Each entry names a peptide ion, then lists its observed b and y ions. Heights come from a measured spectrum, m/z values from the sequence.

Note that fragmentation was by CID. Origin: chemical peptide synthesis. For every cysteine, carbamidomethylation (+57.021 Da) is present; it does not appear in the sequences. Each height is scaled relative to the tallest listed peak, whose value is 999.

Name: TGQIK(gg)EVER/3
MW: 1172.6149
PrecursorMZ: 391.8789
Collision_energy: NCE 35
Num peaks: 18
159.0764 120 b2
175.1190 200 y1
202.1186 70 y3^2
266.6399 70 y4^2
287.1350 649 b3
304.1616 749 y2
321.6821 260 b5^2
400.2191 470 b4
403.2299 759 y3
435.7376 220 b7^2
444.2509 559 y6^2
500.2589 120 b8^2
508.2802 160 y7^2
532.2725 999 y4
536.7909 210 y8^2
642.3569 70 b5
771.3995 70 b6
774.4105 10 y5

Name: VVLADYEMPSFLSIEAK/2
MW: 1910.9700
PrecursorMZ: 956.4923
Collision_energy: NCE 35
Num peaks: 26
312.2282 20 b3
347.1925 30 y3
383.2653 20 b4
460.2766 30 y4
498.2922 40 b5
547.3086 80 y5
660.3926 60 y6
661.3555 80 b6
790.3981 170 b7
807.4611 30 y7
857.4238 150 y15^2
894.4931 40 y8
921.4387 380 b8
991.5459 999 y9
1018.4914 10 b9
1105.5234 10 b10
1122.5863 400 y10
1251.6289 260 y11
1252.5918 190 b11
1365.6759 60 b12
1414.6923 100 y12
1452.7079 20 b13
1529.7192 100 y13
1565.7920 20 b14
1600.7563 50 y14
1694.8346 20 b15

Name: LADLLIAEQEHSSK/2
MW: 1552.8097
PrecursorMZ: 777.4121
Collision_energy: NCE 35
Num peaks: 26
300.1554 130 b3
321.1768 60 y3
413.2395 160 b4
458.2358 80 y4
514.7540 20 y9^2
526.3235 290 b5
571.2960 40 y10^2
587.2784 90 y5
627.8381 140 y11^2
639.4076 140 b6
685.3515 170 y12^2
710.4447 90 b7
715.3369 160 y6
720.8701 60 y13^2
839.4873 50 b8
844.3795 330 y7
915.4166 999 y8
967.5459 30 b9
1028.5007 859 y9
1096.5885 60 b10
1141.5848 250 y10
1233.6473 140 b11
1254.6688 20 y11
1320.6794 60 b12
1369.6958 20 y12
1407.7114 30 b13

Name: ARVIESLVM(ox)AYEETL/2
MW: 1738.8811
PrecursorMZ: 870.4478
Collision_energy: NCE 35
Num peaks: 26
327.2139 10 b3
362.1922 30 y3
440.2980 60 b4
491.2348 130 y4
508.2839 30 b9^2
543.8024 60 b10^2
569.3406 170 b5
625.3341 240 b11^2
654.2981 140 y5
656.3726 60 b6
689.8554 290 b12^2
725.3352 150 y6
754.3767 430 b13^2
769.4567 350 b7
804.9005 999 b14^2
834.9293 50 y14^2
971.4390 110 y8
1015.5605 350 b9
1084.5231 30 y9
1086.5975 430 b10
1171.5552 70 y10
1249.6609 849 b11
1300.5977 50 y11
1378.7035 220 b12
1507.7461 130 b13
1512.7502 110 y13

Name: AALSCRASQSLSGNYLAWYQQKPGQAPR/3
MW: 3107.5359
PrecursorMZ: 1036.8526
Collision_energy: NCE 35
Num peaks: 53
343.1976 40 b4
471.2674 20 y4
505.2805 20 y9^2
516.7482 10 b10^2
528.2889 40 y5
586.8122 30 y10^2
616.8062 10 b12^2
625.3416 999 y6
645.3170 10 b13^2
659.3293 70 b6
679.8518 190 y11^2
702.3384 50 b14^2
715.3704 70 y12^2
730.3665 50 b7
753.4366 290 y7
771.9124 40 y13^2
783.8701 180 b15^2
817.3985 90 b8
840.4121 50 b16^2
853.4441 70 y14^2
875.9307 90 b17^2
881.4952 250 y8
910.4656 20 y15^2
938.9763 90 y16^2
945.4571 130 b9
968.9703 70 b18^2
982.4923 120 y17^2
1009.5538 360 y9
1050.5020 20 b19^2
1082.5503 30 y19^2
1114.5312 40 b20^2
1145.5731 200 b11
1146.5796 160 y20^2
1172.6171 310 y10
1178.5605 40 b21^2
1190.0957 50 y21^2
1225.6143 50 y22^2
1232.6052 120 b12
1242.6080 50 b22^2
1289.6267 40 b13
1303.6648 20 y23^2
1319.6451 10 b24^2
1358.6964 290 y11
1383.6744 40 b25^2
1403.6696 90 b14
1419.1930 20 b26^2
1427.1960 10 y25^2
1429.7335 210 y12
1542.8176 70 y13
1566.7329 80 b15
1679.8170 110 b16
1750.8541 180 b17
1936.9333 60 b18

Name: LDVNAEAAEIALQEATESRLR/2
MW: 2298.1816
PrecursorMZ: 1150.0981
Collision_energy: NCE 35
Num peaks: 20
513.2667 26 b5
531.3362 78 y4
693.8886 91 y12^2
758.4099 13 y13^2
793.9285 26 y14^2
829.4470 246 y15^2
832.4636 91 y7
893.9683 26 y16^2
913.4261 26 b9
929.4869 26 y17^2
961.5061 13 y8
986.5084 39 y18^2
1026.5103 52 b10
1036.0426 999 y19^2
1089.5647 26 y9
1093.5560 26 y20^2
1097.5474 26 b11
1202.6488 13 y10
1273.6859 39 y11
1386.7699 52 y12

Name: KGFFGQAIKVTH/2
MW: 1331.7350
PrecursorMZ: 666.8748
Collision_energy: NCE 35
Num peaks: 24
257.1244 340 y2
333.1921 70 b3
356.1928 190 y3
427.2481 20 y8^2
480.2605 140 b4
484.2878 310 y4
489.2820 10 b9^2
500.7823 80 y9^2
537.2820 70 b5
538.8162 210 b10^2
574.3166 160 y10^2
589.3400 130 b11^2
597.3719 170 y5
602.8273 669 y11^2
736.3777 130 b7
796.4676 40 y7
849.4617 579 b8
853.4890 300 y8
977.5567 430 b9
1000.5574 160 y9
1076.6251 709 b10
1147.6259 30 y10
1177.6729 999 b11
1204.6473 110 y11

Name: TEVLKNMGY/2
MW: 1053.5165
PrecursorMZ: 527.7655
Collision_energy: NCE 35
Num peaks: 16
182.0812 70 y1
231.0975 609 b2
239.1026 80 y2
330.1660 290 b3
370.1431 20 y3
412.7204 80 y7^2
437.2286 40 b8^2
443.2500 140 b4
484.1860 40 y4
571.3450 20 b5
612.2810 360 y5
685.3879 20 b6
725.3651 579 y6
816.4284 160 b7
824.4335 999 y7
873.4499 190 b8

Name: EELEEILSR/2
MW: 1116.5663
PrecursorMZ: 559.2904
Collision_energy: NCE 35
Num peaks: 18
175.1190 50 y1
244.6632 20 y4^2
259.0925 130 b2
262.1510 639 y2
372.1765 140 b3
375.2350 999 y3
430.2478 230 y7^2
488.3191 470 y4
494.7691 30 y8^2
501.2191 60 b4
617.3617 480 y5
630.2617 30 b5
743.3458 40 b6
746.4043 250 y6
856.4299 80 b7
859.4883 140 y7
943.4619 30 b8
988.5309 20 y8